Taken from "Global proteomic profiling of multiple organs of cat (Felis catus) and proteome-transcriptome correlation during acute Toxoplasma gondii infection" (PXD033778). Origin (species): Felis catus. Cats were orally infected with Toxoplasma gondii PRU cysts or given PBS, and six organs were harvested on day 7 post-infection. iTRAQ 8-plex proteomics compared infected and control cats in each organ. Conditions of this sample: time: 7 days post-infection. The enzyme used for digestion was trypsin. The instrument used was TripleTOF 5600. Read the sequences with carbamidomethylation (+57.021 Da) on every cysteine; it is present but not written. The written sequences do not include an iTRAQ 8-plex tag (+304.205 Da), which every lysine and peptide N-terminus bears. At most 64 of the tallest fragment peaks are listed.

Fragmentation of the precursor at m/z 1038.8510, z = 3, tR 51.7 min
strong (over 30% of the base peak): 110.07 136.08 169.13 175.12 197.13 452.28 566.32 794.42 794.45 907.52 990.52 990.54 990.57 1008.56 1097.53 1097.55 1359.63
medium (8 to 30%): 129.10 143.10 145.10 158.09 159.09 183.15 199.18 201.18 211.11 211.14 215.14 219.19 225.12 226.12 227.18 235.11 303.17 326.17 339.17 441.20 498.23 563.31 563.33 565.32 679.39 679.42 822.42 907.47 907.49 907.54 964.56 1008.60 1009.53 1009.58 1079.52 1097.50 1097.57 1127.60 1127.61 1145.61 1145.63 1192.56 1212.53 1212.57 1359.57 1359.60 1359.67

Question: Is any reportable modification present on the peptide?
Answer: No, none to report.

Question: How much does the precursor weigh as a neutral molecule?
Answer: Using (m/z − 1.00728) × 3, the mass is 3113.531 Da.

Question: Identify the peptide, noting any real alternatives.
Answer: FNLDLTHPVEDGIFDSGNFEQFLR
Confidence: confident

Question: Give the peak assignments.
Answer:
m/z 110.07: imm(H)
m/z 158.09: y1-17
m/z 175.12: y1
m/z 326.17: int(PVE)
m/z 452.28: b1
m/z 563.33: y4
m/z 566.32: b2
m/z 679.42: b3
m/z 794.45: b4
m/z 822.42: y6-17
m/z 907.52: b5
m/z 990.57: b6-18
m/z 1008.56: b6
m/z 1079.52: y9-18
m/z 1097.53: y9
m/z 1127.61: b7-18
m/z 1145.63: b7
m/z 1212.57: y10
m/z 1359.63: y11

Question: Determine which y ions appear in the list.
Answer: y1, y4, y9, y10 and y11.